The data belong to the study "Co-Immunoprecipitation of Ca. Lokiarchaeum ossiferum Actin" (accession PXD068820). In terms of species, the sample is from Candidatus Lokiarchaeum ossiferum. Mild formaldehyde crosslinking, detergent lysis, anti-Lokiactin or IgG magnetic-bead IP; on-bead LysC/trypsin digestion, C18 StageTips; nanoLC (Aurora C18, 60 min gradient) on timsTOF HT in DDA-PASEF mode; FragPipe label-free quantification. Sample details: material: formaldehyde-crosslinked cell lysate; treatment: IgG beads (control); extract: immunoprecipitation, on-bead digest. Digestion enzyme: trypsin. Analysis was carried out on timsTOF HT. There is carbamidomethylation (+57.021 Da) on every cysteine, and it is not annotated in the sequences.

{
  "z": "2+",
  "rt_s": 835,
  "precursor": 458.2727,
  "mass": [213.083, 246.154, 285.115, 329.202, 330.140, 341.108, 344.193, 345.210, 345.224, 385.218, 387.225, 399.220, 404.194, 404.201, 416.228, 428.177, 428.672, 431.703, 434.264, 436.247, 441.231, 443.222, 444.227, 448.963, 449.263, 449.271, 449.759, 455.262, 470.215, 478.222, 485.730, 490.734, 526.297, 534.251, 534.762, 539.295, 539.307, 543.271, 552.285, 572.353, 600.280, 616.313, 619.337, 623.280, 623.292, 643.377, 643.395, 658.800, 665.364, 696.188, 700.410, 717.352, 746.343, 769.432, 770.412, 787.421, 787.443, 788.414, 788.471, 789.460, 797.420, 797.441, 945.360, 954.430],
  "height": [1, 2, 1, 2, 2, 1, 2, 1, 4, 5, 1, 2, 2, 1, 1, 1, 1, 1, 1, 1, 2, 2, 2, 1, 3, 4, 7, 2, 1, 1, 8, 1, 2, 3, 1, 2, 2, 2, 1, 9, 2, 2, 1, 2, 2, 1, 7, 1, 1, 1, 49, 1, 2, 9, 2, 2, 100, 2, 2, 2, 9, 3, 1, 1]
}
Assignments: {"246.154": "y2", "345.224": "y3", "572.353": "y5", "643.395": "y6", "700.410": "y7", "787.443": "y8", "344.193": "b4", "769.432": "y8-H2O", "770.412": "y8-NH3", "385.218": "y8-H2O++", "449.271": "precursor-H2O++", "449.759": "precursor-NH3++", "330.140": "internal-SGAN"}
Candidate peptides:
1. KSGANIVAR - 99%
Modifications: none
Molecular formula: C38H70N14O12
Monoisotopic mass: 914.5298 Da
Precursor error: +1.2 ppm
Intensity explained: 68%
From protein: Archaeal histone A (NEF87_000915, A0ABY6HML1)
Location: 19-27
Observed mass: 914.531 Da
Residues whose order the peaks leave open: N5-I6, A8-R9